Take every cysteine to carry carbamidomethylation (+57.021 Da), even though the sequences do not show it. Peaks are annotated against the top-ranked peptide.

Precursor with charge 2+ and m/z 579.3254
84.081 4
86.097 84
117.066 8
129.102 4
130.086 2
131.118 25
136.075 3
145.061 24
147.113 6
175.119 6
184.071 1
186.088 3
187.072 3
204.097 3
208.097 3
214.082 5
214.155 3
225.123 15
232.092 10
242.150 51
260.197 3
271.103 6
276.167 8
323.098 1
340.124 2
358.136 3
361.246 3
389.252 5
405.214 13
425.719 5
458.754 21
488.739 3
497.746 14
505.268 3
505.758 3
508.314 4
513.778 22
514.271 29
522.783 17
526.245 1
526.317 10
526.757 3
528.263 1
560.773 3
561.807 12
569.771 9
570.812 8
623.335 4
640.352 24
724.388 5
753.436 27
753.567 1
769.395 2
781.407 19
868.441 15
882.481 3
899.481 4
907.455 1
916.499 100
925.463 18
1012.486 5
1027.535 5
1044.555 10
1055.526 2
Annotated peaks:
* 916.499 = y7
* 86.097 = immonium L/I
* 242.150 = b2
* 514.271 = y8-NH3++
* 753.436 = y6
* 640.352 = y5
* 513.778 = y8-H2O++
* 458.754 = y7++
* 522.783 = y8++
* 225.123 = b2-NH3
* 405.214 = b3
* 1044.555 = y8
* 276.167 = y2
* 570.812 = prec-NH3++
* 175.119 = y1
* 1027.535 = y8-NH3
* 389.252 = y3
* 899.481 = y7-NH3
* 136.075 = immonium Y
* 214.155 = a2
* 882.481 = b7
* 769.395 = b6
ID: IQYLNHITR (0.99)
Molecular formula: C52H84N16O14 | Precursor error: +0.8 ppm | Bond coverage: 7 of 8 | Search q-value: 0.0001 | Source protein: E3 ubiquitin-protein ligase SMURF2 (SMURF2, Q9HAU4) | Residues: 173-181 | Observed mass: 1156.636 Da

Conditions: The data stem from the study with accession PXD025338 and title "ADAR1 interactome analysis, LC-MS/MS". The analysed material came from Homo sapiens. Recorded for this sample: strain: HEK-293T; material: cells. Protein digestion was performed with trypsin. Note that the data were acquired on Q Exactive with HCD fragmentation.